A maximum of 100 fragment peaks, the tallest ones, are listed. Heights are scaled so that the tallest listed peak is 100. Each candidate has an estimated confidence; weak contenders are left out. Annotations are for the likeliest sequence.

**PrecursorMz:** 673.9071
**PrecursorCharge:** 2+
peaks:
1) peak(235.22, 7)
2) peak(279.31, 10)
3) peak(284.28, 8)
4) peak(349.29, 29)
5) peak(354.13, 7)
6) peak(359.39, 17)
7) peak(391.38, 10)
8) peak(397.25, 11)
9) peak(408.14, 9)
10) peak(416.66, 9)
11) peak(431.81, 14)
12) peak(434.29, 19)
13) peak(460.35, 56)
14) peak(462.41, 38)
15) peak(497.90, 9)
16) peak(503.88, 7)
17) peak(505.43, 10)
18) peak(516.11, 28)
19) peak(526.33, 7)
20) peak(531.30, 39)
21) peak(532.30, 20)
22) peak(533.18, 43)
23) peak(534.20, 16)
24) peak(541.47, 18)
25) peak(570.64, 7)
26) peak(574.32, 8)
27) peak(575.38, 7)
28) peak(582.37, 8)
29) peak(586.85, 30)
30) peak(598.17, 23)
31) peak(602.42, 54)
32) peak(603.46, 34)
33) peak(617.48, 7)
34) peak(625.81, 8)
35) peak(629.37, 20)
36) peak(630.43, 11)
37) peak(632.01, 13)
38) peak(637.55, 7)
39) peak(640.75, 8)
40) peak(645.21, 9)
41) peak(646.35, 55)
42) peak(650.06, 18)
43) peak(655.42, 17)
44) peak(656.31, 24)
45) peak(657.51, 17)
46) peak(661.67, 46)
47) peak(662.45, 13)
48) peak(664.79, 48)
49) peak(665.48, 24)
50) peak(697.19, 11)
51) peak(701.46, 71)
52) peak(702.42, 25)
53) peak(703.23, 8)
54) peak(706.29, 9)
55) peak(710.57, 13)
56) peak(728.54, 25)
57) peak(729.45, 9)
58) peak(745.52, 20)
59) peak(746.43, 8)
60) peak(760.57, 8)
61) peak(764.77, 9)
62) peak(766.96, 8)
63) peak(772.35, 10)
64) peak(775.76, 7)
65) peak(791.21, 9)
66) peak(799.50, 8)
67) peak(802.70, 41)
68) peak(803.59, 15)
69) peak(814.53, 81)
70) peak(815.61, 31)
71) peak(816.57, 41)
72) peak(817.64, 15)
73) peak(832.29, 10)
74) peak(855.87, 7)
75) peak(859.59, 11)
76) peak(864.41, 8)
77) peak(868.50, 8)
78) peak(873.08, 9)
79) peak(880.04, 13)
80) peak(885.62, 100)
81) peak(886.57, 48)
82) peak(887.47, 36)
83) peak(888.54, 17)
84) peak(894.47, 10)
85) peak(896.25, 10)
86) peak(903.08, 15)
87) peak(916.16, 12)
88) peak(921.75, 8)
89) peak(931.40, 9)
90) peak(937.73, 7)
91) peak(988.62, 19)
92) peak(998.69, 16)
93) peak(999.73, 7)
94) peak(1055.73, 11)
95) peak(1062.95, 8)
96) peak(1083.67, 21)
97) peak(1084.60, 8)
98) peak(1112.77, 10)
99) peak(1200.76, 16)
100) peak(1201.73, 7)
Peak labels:
y3 359.39
y4 460.35
y5 531.30
y6 602.42
y7 701.46
y8 814.53
y9 885.62
y10 998.69
y11 1112.77
b2 235.22
b3 349.29
b4 462.41
b5 533.18
b6 646.35
b7 745.52
b8 816.57
b10 988.62
b12 1200.76
b6-NH3 629.37
b11-H2O 1083.67
a4 434.29
precursor-H2O 2+ 664.79
b5 isotope 534.20
b6-NH3 isotope 630.43
y7 isotope 702.42
b7 isotope 746.43
y8 isotope 815.61
b8 isotope 817.64
y9 isotope 886.57
y10 isotope 999.73
b12 isotope 1201.73
Assignment: AYNIAIVAATIVK, probability 99%
Elemental formula: C63H107N15O17
Calculated monoisotopic mass: 1345.7969 Da
Share of listed intensity explained: 52%
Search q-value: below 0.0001
Observed mass: 1345.800 Da

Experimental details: Species in the dataset: Bathymodiolus thermophilus and Bathymodiolus azoricus. Conditions of this sample: material: gill tissue. The proteins were cleaved with trypsin. The fragment scans are low resolution (about ±0.5 m/z).